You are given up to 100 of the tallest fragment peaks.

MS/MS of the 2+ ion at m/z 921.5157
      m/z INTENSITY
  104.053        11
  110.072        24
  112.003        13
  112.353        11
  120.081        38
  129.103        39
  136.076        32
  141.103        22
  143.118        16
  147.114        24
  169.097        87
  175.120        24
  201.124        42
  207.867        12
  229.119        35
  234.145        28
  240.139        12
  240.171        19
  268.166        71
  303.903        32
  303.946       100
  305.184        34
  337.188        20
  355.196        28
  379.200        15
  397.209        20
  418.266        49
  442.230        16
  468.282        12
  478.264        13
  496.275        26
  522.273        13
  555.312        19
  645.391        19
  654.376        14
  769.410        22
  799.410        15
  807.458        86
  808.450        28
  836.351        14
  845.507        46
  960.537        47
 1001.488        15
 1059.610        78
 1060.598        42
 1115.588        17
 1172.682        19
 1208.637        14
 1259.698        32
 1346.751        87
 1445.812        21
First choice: VEPAVSSIVN[+0.9840]SIQVLASK 0.99
Molecular formula: C81H140N20O28
Calculated mass: 1841.0146 Da
Error: +1.2 ppm
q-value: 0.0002
Protein match: Ribosome-binding protein 1 (Rrbp1, Q99PL5)
Protein positions: 149-166
Interpreted peaks: y1-H2O at 129.103 | int(PA-CO) at 141.103 | y1 at 147.114 | int(PA) at 169.097 | a2 at 201.124 | b2 at 229.119 | y2 at 234.145 | int(PAV) at 268.166 | y3 at 305.184 | int(PAVS) at 355.196 | b4-H2O at 379.200 | b4 at 397.209 | y4 at 418.266 | int(PAVSS) at 442.230 | a5 at 468.282 | b5-H2O at 478.264 | b5 at 496.275 | int(PAVSSI) at 555.312 | y6 at 645.391 | y16++ at 807.458 | y8 at 845.507 | y9 at 960.537 | y10 at 1059.610 | y11 at 1172.682 | y12 at 1259.698 | y13 at 1346.751 | y14 at 1445.812

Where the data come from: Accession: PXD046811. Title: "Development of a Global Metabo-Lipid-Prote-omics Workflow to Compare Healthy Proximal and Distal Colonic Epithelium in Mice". The sample derives from Mus musculus. Recorded for this sample: genotype: wild type; health: healthy. Enzyme used for proteolysis: trypsin. MS2 spectra: HCD, acquired on Q Exactive HF-X.